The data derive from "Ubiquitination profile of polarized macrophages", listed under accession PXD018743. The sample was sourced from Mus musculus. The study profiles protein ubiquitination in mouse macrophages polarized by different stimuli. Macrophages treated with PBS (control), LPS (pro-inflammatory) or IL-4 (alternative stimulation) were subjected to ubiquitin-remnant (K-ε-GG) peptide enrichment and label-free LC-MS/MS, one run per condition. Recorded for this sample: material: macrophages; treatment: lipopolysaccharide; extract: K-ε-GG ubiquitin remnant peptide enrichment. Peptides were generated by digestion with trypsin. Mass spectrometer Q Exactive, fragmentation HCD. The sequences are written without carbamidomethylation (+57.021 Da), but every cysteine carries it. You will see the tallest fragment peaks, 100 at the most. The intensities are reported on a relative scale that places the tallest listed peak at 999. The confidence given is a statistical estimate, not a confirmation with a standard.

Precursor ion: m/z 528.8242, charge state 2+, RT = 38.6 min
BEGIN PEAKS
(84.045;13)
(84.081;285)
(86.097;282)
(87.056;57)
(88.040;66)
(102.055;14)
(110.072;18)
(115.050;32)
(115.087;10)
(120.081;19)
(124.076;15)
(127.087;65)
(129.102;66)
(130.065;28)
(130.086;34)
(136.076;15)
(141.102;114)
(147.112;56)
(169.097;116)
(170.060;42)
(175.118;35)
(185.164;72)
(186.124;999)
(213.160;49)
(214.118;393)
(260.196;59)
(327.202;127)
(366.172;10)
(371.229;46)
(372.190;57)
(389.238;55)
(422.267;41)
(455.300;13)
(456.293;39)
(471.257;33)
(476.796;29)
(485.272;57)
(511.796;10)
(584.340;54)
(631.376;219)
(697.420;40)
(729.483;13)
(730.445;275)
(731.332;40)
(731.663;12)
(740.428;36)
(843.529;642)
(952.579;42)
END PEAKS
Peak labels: imm. E-H2O 84.045, imm. K-NH3 84.081, imm. L/I 86.097, a1 87.056, imm. E 102.055, y1-H2O 129.102, y1-NH3 130.086, y1 147.112, VL-CO internal 185.164, a2 186.124, VL internal 213.160, b2 214.118, y2 260.196, b3 327.202, y3-H2O 371.229, K(+114.04)E internal 372.190, y3 389.238, y6 2+ 422.267, LVK(+114.04) internal 455.300, VK(+114.04)E internal 471.257, K(+114.04)EL internal 485.272, LVK(+114.04)E internal 584.340, y4 631.376, y5 730.445, y6 843.529
Best candidate: NVLVK(+114.04)ELK, probability 99%
Share of listed intensity explained: 83%
Backbone bonds with an ion: 6 of 7
From protein: TRAF-type zinc finger domain-containing protein 1 (Trafd1, Q3UDK1)
Location: 122-129
Species: Mus musculus
Precursor neutral mass: 1055.634 Da
Stretches of unproven order: N1-V2